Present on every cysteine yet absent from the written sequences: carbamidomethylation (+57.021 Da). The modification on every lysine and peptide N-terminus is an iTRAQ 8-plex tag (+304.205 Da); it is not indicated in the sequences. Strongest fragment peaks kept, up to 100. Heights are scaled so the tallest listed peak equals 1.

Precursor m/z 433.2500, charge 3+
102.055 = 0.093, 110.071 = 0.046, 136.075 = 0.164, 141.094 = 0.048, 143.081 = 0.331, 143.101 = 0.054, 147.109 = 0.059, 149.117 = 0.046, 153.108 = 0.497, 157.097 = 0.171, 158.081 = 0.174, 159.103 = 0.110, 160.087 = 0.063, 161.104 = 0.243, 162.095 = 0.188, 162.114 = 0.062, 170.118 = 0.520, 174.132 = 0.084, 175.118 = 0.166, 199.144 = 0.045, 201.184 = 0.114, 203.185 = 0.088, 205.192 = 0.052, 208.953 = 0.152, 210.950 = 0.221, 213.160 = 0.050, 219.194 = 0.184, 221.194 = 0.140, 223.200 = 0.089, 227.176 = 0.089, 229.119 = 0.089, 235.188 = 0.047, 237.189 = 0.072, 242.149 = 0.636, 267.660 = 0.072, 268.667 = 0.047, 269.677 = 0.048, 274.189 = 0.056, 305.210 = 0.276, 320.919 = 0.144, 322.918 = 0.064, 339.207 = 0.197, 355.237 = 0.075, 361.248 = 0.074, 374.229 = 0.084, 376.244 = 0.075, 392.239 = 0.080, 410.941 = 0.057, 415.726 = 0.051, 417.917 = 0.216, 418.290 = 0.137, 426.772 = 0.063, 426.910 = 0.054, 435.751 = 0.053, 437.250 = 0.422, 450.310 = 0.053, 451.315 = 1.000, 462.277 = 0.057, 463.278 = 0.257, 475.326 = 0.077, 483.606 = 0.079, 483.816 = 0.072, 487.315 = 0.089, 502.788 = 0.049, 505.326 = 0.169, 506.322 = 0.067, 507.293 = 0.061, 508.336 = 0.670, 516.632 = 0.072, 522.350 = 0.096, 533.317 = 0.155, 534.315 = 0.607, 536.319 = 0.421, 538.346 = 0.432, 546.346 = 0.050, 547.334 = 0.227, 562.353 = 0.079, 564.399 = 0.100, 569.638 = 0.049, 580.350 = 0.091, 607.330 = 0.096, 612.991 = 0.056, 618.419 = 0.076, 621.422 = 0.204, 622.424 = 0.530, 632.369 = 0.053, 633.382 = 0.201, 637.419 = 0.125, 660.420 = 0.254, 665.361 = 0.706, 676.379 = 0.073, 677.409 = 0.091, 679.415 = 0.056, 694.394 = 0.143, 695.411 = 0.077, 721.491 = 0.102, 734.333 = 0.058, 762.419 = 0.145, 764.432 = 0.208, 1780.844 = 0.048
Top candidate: SAAVEVYVR
Certainty: 0.99
Mods: only the fixed ones | Mass error: -4.8 ppm | Matched intensity: 29% | Bond coverage: 8 of 8 | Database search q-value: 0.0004 | Protein's organism: Phaeodactylum tricornutum | Precursor neutral mass: 1296.728 Da
Assigned peaks: imm. E at 102.06, imm. Y at 136.08, y1 at 175.12, internal AAV at 242.15, y4++ at 268.67, y2 at 274.19, tag ion at 305.21, b1 at 392.24, y3 at 437.25, b2 at 463.28, a3 at 506.32, b3 at 534.32, y4 at 536.32, b4 at 633.38, y5 at 665.36, b5 at 762.42, y6 at 764.43

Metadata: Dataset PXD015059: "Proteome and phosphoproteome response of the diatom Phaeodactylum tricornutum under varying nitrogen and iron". Taxon: Phaeodactylum tricornutum. Trypsin digestion, iTRAQ 8-plex labelling, fractionation, IMAC phosphopeptide enrichment for phospho runs, LC-MS/MS on LTQ Orbitrap Velos or Velos Pro. Digestion enzyme: trypsin. The experiment used LTQ Orbitrap Velos as its mass spectrometer.